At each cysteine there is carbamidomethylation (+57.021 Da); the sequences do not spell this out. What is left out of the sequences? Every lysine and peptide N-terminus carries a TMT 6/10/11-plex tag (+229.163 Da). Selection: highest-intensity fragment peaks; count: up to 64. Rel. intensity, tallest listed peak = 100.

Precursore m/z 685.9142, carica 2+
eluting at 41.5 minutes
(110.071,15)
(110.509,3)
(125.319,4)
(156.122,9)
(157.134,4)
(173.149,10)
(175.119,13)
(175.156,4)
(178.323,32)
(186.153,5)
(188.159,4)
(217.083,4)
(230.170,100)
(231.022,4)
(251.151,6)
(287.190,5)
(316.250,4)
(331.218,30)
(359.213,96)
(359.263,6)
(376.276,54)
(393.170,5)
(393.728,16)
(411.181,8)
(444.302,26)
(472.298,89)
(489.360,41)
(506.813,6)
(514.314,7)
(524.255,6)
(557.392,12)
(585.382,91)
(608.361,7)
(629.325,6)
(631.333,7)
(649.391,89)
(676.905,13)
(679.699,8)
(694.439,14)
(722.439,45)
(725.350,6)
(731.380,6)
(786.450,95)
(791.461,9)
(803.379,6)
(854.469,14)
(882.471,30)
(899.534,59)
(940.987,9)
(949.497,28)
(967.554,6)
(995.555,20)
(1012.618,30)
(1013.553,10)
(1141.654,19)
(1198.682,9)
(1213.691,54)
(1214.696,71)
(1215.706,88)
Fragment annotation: H immonium 110.071; whole tag 230.170; int. LH 251.151; a(1) 331.218; b(1) 359.213; y(1) 376.276; y(4) 2+ 393.728; int. LHC 411.181; a(2) 444.302; b(2) 472.298; y(2) 489.360; y(6) 2+ 506.813; a(3) 557.392; b(3) 585.382; y(3) 649.391; precursor-H2O 2+ 676.905; b(4) 722.439; y(4) 786.450; b(5) 882.471; y(5) 899.534; a(6) 967.554; b(6) 995.555; y(6) 1012.618
Shortlist:
#1 EILHCLK (99%)
Molecular formula: C56[13C]8H109N13[15N]2O15S
Theoretical neutral mass: 1369.8157 Da
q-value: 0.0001
Protein's organism: Homo sapiens
Order not shown by the fragments: none

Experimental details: Sample: Homo sapiens. Conditions of this sample: material: cultured cells. Digestion protease: trypsin. For these measurements the instrument was Orbitrap Fusion Lumos and fragmentation was done by HCD.